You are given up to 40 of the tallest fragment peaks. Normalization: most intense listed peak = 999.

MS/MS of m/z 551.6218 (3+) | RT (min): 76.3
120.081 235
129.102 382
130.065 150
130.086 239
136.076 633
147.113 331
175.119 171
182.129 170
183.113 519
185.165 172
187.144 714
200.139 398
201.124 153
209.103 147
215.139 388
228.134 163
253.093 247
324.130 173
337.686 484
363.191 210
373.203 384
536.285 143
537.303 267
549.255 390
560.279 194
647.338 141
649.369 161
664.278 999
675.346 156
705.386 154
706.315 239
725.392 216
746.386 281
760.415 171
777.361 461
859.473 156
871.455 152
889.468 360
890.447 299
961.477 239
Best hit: QVIVDHALIN(+0.98)GESEK
Reliability: high
Molecular formula: C71H117N19O26
Monoisotopic mass: 1651.8417 Da
Precursor error: +1.1 ppm
Bond coverage: 8 of 14
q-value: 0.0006
Order not shown by the fragments: Q1-V2, I3-H6, G11-E12, S13-E14
Labelled peaks: 129.102 is y1-H2O; 130.086 is y1-NH3; 147.113 is y1; 200.139 is a2; 209.103 is internal HA; 228.134 is b2; 253.093 is internal DH; 324.130 is y6-NH3 2+; 337.686 is b6-H2O 2+; 363.191 is y3; 373.203 is b7-H2O 2+; 537.303 is b5-H2O; 549.255 is y5; 664.278 is y6; 675.346 is b6-NH3; 746.386 is b7-NH3; 777.361 is y7; 859.473 is b8-NH3; 890.447 is y8; 961.477 is y9

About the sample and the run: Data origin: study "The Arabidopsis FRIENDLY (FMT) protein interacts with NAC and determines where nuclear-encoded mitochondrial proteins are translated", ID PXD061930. Sample origin: Arabidopsis thaliana. The study asks which proteins are near the Arabidopsis FRIENDLY (FMT) protein during translation, using TurboID proximity labelling. Seedlings expressing Turbo-FMT or the Turbo-YFP control were labelled with biotin, with or without prior cycloheximide to block translation. Biotinylated proteins were purified and identified by LC-MS/MS. Recorded for this sample: material: seedlings; time: 8 days growth, 6 h biotin labelling; medium: liquid medium; extract: streptavidin-purified biotinylated proteins, on-bead trypsin digest. Proteolysis: trypsin. Spectrometer: Q Exactive Plus.